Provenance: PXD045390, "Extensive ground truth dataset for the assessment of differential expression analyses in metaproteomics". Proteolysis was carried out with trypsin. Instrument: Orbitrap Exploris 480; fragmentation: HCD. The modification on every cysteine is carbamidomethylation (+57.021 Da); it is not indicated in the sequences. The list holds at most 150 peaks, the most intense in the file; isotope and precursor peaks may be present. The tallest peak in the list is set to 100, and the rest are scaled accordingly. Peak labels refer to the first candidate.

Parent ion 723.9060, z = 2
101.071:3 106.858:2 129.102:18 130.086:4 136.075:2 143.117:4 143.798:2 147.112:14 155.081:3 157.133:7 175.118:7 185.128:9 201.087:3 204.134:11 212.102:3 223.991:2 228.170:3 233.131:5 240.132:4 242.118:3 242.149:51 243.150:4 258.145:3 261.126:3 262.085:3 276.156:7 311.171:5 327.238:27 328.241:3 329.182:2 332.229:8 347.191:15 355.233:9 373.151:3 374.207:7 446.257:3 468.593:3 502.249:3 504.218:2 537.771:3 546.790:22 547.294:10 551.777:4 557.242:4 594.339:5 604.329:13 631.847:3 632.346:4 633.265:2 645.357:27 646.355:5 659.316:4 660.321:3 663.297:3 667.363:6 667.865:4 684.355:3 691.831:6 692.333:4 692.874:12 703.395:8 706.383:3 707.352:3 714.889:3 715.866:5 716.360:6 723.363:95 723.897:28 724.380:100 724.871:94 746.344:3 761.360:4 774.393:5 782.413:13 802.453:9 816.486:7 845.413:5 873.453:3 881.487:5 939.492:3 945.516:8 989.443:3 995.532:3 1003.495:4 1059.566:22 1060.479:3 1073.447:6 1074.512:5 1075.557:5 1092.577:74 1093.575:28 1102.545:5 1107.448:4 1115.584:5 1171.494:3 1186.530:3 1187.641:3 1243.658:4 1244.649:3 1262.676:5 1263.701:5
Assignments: 147.112 = y1 | 204.134 = y2 | 332.229 = y3 | 645.357 = y6 | 782.413 = y7 | 881.487 = y8 | 995.532 = y9 | 1092.577 = y10 | 546.790 = y10 2+ | 1262.676 = y12 | 631.847 = y12 2+ | 667.363 = y13 2+ | 185.128 = b2 | 242.149 = b3 | 355.233 = b4 | 802.453 = b8 | 1115.584 = b11 | 1243.658 = b12 | 129.102 = y1-H2O | 130.086 = y1-NH3 | 1075.557 = y10-NH3 | 1187.641 = y11-H2O | 594.339 = y11-H2O 2+ | 157.133 = a2 | 327.238 = a4 | 714.889 = parent-H2O 2+ | 212.102 = int. PN | 311.171 = int. PNV | 243.150 = b3 13C | 328.241 = a4 13C | 547.294 = y10 2+ 13C | 632.346 = y12 2+ 13C | 646.355 = y6 13C | 667.865 = y13 2+ 13C | 1093.575 = y10 13C
First choice: IAGLPNVHPTDKGK 99%
Chemical formula: C64H107N19O19
Precursor mass error: -1.1 ppm
Share of listed intensity explained: 41%
Backbone bonds with an ion: 11 of 13
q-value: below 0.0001
Observed mass: 1445.797 Da
Stretches of unproven order: P9-D11
Likely co-fragmented peptide: M(ox)NKNELVSAVAEK, charge 2, m/z 724.87; its peaks: 262.085 = b2 | 276.156 = y2 | 347.191 = y3 | 446.257 = y4 | 504.218 = b4 | 604.329 = y6 | 633.265 = b5 | 703.395 = y7 | 746.344 = b6 | 816.486 = y8 | 845.413 = b7 | 945.516 = y9 | 1059.566 = y10